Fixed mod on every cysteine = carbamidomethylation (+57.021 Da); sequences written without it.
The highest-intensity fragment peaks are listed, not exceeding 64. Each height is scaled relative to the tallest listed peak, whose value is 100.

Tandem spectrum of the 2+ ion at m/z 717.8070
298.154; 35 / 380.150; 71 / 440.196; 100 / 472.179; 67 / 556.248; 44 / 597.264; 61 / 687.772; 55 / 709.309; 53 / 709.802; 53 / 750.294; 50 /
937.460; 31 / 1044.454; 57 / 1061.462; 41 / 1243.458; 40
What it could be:
* ANGMDYLNDEHR	60%
* anything else	40%
Observed mass: 1433.599 Da
Identified fragments: 556.248 y4 | 1044.454 y8-NH3 | 1061.462 y8 | 1243.458 b11-NH3

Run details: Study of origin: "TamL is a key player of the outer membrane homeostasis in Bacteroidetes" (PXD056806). Sample origin: Flavobacterium johnsoniae. Sample conditions: medium: CYE medium. The digesting enzyme was trypsin. Spectra were acquired on timsTOF Pro.